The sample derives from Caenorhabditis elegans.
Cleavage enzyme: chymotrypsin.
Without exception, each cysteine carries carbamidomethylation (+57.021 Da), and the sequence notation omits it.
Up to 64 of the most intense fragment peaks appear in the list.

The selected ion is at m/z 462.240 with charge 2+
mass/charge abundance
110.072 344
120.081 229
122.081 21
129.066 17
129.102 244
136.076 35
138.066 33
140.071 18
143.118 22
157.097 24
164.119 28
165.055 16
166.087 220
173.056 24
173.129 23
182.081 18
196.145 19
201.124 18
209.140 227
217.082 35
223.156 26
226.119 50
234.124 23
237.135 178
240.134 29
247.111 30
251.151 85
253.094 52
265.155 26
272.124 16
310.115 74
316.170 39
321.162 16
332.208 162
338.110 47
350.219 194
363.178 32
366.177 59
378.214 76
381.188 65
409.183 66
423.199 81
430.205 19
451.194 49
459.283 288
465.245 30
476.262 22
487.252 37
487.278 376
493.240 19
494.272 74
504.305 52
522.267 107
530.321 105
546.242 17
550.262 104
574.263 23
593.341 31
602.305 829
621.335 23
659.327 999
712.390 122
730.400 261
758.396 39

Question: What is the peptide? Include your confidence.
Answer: HVLHDGVF
Confidence: secure

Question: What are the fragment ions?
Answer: y1 = 166.09 | y2 = 265.16 | y5 = 574.26 | b2 = 237.14 | b3 = 350.22 | b4 = 487.28 | b5 = 602.31 | b6 = 659.33 | b7 = 758.40 | b3-H2O = 332.21 | b6-H2O(2+) = 321.16 | a2 = 209.14 | a4 = 459.28 | a7 = 730.40 | int. GV-CO = 129.10 | int. GV = 157.10 | int. DG = 173.06 | int. LH-CO = 223.16 | int. LH = 251.15 | int. HD = 253.09 | int. DGV = 272.12 | int. HDG = 310.12 | int. LHD = 366.18 | int. HDGV = 409.18 | int. LHDG = 423.20 | int. VLHD = 465.25 | imm(H) = 110.07 | imm(F) = 120.08

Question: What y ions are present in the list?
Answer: y1, y2 and y5.

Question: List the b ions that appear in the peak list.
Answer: b2, b3, b4, b5, b6 and b7.